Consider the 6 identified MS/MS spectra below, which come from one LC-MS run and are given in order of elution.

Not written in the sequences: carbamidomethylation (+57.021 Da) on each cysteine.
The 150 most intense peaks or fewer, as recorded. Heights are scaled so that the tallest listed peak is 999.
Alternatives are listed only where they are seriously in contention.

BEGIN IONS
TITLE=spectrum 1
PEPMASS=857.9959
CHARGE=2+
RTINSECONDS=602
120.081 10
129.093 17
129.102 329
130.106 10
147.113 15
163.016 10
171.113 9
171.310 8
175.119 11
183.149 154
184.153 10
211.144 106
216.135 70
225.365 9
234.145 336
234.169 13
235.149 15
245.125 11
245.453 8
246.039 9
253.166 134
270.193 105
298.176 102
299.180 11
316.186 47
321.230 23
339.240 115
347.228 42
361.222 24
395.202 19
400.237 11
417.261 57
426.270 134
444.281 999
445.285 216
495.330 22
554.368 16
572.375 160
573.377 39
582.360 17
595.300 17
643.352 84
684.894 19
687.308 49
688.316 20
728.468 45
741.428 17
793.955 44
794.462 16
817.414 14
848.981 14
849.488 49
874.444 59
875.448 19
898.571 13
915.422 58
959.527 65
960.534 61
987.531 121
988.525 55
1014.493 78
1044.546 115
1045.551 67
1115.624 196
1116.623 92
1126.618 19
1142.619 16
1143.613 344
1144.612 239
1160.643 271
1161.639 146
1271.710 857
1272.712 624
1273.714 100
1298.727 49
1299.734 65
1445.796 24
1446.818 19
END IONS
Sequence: IRFPESSGIGVKPISK
Estimated probability: 0.99
Not ruled out: n/a
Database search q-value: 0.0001
From protein: Isocitrate dehydrogenase [NADP] (icd, P56063)
Peak identities: 147.113 -> y1, 234.145 -> y2, 347.228 -> y3, 444.281 -> y4, 572.375 -> y5, 728.468 -> y7, 898.571 -> y9, 1298.727 -> y13, 1445.796 -> y14, 270.193 -> b2, 417.261 -> b3, 643.352 -> b5, 817.414 -> b7, 874.444 -> b8, 987.531 -> b9, 1044.546 -> b10, 1143.613 -> b11, 1271.710 -> b12, 741.428 -> b14(2+), 129.102 -> y1-18, 216.135 -> y2-18, 426.270 -> y4-18, 554.368 -> y5-18, 253.166 -> b2-17, 400.237 -> b3-17, 959.527 -> a9, 1115.624 -> a11, 848.981 -> precursor-18(2+), 849.488 -> precursor-17(2+), 171.113 -> int. GI, 183.149 -> int. PI-28, 211.144 -> int. PI, 298.176 -> int. PIS, 339.240 -> int. KPI, 120.081 -> Imm-F, 130.106 -> y1-18 M+1, 184.153 -> int. PI-28 M+1, 235.149 -> y2 M+1, 299.180 -> int. PIS M+1, 445.285 -> y4 M+1, 573.377 -> y5 M+1, 875.448 -> b8 M+1, 960.534 -> a9 M+1, 1045.551 -> b10 M+1, 1116.623 -> a11 M+1, 1144.612 -> b11 M+1, 1272.712 -> b12 M+1, 1273.714 -> b12 M+2, 1299.734 -> y13 M+1

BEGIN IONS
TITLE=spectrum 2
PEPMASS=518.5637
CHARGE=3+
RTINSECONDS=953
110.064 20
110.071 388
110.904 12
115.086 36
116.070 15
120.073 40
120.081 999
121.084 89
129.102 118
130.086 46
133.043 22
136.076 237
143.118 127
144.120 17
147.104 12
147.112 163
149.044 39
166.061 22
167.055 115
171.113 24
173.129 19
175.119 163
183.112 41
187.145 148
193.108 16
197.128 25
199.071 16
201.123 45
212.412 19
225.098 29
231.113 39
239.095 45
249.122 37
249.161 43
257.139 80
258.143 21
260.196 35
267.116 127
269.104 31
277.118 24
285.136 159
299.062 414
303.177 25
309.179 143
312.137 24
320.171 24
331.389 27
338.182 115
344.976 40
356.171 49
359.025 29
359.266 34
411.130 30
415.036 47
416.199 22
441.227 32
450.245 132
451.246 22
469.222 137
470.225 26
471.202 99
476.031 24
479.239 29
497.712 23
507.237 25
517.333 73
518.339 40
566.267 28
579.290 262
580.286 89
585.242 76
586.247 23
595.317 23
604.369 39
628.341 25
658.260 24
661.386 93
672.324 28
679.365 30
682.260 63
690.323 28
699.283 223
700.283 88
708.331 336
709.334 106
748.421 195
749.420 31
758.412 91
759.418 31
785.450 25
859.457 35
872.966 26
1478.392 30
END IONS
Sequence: HFADNNFEEFQR
Estimated probability: 0.99
Not ruled out: n/a
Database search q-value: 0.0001
From protein: Type IV secretion system protein CagE (cagE, Q48252)
Peak identities: 175.119 -> y1, 303.177 -> y2, 450.245 -> y3, 579.290 -> y4, 708.331 -> y5, 285.136 -> b2, 356.171 -> b3, 471.202 -> b4, 585.242 -> b5, 699.283 -> b6, 690.323 -> y5-18, 682.260 -> b6-17, 257.139 -> a2, 249.122 -> int. FE-28, 277.118 -> int. FE, 110.071 -> Imm-H, 120.081 -> Imm-F, 121.084 -> Imm-F M+1, 258.143 -> a2 M+1, 451.246 -> y3 M+1, 586.247 -> b5 M+1, 700.283 -> b6 M+1, 709.334 -> y5 M+1
Another precursor seems to contribute: SIHMPLQSGSSAVLK [z=3] - 147.112 -> y1, 201.123 -> b2, 260.196 -> y2, 338.182 -> b3, 359.266 -> y3, 469.222 -> b4, 517.333 -> y5, 604.369 -> y6, 661.386 -> y7, 679.365 -> b6, 748.421 -> y8

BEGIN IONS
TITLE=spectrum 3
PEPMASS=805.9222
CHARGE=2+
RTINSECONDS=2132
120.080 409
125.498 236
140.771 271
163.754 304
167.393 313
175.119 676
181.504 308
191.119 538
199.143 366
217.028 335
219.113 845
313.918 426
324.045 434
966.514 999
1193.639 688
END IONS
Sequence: AFAQGGLANLEQVHR
Estimated probability: 0.90
Not ruled out: n/a
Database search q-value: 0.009
Peak identities: 175.119 -> y1, 966.514 -> y8, 1193.639 -> y11, 219.113 -> b2, 191.119 -> a2, 120.080 -> Imm-F

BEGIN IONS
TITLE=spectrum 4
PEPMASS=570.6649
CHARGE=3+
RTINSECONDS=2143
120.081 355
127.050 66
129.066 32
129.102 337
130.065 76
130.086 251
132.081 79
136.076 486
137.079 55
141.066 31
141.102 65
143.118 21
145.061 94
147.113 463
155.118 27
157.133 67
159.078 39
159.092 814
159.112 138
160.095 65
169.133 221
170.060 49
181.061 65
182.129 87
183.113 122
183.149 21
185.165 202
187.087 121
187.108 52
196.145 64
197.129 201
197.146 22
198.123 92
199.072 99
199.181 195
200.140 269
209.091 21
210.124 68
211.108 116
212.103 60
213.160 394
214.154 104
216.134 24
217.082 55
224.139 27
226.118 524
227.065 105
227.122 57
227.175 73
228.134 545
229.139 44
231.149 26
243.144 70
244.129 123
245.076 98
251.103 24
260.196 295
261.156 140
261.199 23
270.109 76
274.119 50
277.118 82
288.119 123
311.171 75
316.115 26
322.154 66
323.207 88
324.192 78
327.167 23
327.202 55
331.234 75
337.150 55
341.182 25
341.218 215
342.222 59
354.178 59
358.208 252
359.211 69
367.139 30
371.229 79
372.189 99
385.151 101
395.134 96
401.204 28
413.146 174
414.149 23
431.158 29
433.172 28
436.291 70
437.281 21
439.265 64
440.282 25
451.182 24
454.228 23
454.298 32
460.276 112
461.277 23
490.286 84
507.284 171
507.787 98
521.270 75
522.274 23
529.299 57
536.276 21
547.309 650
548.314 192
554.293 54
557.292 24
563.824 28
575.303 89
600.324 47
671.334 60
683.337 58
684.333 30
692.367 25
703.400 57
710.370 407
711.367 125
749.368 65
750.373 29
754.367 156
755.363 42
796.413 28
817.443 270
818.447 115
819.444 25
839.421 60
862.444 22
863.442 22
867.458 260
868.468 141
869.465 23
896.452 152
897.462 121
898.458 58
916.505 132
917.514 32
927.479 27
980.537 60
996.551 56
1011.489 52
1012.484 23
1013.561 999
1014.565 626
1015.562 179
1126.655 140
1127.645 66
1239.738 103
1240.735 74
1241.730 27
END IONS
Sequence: GSVQVLLPVNKDEAIK
Estimated probability: 0.99
Not ruled out: n/a
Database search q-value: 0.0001
Peak identities: 147.113 -> y1, 260.196 -> y2, 331.234 -> y3, 460.276 -> y4, 575.303 -> y5, 703.400 -> y6, 817.443 -> y7, 916.505 -> y8, 1013.561 -> y9, 507.284 -> y9(2+), 1126.655 -> y10, 563.824 -> y10(2+), 1239.738 -> y11, 145.061 -> b2, 244.129 -> b3, 372.189 -> b4, 129.102 -> y1-18, 130.086 -> y1-17, 557.292 -> y5-18, 127.050 -> b2-18, 226.118 -> b3-18, 354.178 -> b4-18, 454.228 -> b5-17, 216.134 -> a3, 311.171 -> int. PVN, 316.115 -> int. DEA, 327.202 -> int. VQV, 341.218 -> int. QVL, 439.265 -> int. PVNK, 554.293 -> int. PVNKD, 683.337 -> int. PVNKDE, 227.122 -> b3-18 M+1, 261.199 -> y2 M+1, 342.222 -> int. QVL M+1, 461.277 -> y4 M+1, 507.787 -> y9(2+) M+1, 818.447 -> y7 M+1, 819.444 -> y7 M+2, 917.514 -> y8 M+1, 1014.565 -> y9 M+1, 1015.562 -> y9 M+2, 1240.735 -> y11 M+1, 1241.730 -> y11 M+2

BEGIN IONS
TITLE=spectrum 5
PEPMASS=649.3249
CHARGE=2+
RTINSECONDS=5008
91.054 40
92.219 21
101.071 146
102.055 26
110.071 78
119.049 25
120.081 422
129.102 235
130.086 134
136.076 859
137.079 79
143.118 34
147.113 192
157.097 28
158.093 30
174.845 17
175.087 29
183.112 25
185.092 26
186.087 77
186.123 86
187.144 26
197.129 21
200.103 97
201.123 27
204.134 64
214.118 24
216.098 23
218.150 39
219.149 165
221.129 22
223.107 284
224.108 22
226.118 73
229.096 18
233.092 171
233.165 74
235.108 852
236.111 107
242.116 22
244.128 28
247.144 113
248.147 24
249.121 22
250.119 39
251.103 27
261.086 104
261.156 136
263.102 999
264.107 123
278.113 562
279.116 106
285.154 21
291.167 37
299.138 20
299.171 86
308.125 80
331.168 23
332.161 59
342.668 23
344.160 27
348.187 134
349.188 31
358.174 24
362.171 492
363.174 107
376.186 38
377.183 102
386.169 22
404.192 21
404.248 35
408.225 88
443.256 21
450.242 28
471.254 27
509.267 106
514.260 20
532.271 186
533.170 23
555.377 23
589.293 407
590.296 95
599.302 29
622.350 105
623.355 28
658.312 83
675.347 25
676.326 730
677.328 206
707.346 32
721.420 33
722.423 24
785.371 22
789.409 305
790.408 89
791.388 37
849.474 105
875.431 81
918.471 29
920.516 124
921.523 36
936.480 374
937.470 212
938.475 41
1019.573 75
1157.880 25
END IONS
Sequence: DFVFISGPSGSGK
Estimated probability: 0.99
Not ruled out: n/a
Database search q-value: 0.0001
Peak identities: 147.113 -> y1, 204.134 -> y2, 291.167 -> y3, 348.187 -> y4, 532.271 -> y6, 589.293 -> y7, 676.326 -> y8, 789.409 -> y9, 936.480 -> y10, 263.102 -> b2, 362.171 -> b3, 129.102 -> y1-18, 130.086 -> y1-17, 186.123 -> y2-18, 514.260 -> y6-18, 658.312 -> y8-18, 918.471 -> y10-18, 509.267 -> y11-18(2+), 344.160 -> b3-18, 235.108 -> a2, 157.097 -> int. PS-28, 183.112 -> int. IS-18, 185.092 -> int. PS, 201.123 -> int. IS, 219.149 -> int. FV-28, 242.116 -> int. SGP, 247.144 -> int. FV, 386.169 -> int. PSGSG, 120.081 -> Imm-F, 236.111 -> a2 M+1, 248.147 -> int. FV M+1, 264.107 -> b2 M+1, 349.188 -> y4 M+1, 363.174 -> b3 M+1, 590.296 -> y7 M+1, 677.328 -> y8 M+1, 790.408 -> y9 M+1
Another precursor seems to contribute: YNVAQVITFNK [z=2] - 261.156 -> y2, 278.113 -> b2, 377.183 -> b3, 408.225 -> y3, 675.347 -> b6, 721.420 -> y6, 920.516 -> y8

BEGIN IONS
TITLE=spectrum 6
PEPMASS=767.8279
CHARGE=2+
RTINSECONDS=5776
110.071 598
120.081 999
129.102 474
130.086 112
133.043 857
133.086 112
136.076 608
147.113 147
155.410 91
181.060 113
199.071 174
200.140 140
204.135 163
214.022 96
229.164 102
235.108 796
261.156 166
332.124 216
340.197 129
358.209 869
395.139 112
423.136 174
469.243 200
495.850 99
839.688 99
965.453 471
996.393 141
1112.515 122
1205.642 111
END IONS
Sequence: DFCFSYVEEPNK
Estimated probability: 0.90
Not ruled out: n/a
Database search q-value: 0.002
From protein: D-alanine--D-alanine ligase (ddl, P56191)
Peak identities: 147.113 -> y1, 261.156 -> y2, 358.209 -> y3, 965.453 -> y8, 1112.515 -> y9, 423.136 -> b3, 129.102 -> y1-18, 130.086 -> y1-17, 340.197 -> y3-18, 469.243 -> y4-18, 235.108 -> a2, 395.139 -> a3, 120.081 -> Imm-F, 133.043 -> Imm-C(cam), 136.076 -> Imm-Y

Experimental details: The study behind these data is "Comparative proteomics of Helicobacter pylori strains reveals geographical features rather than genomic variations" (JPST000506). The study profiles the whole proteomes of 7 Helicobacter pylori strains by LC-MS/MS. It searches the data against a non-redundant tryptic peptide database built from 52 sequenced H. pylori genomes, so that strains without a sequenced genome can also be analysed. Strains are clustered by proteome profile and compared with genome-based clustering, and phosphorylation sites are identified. Conditions of this sample: organism: Helicobacter pylori. Protein cleavage by trypsin.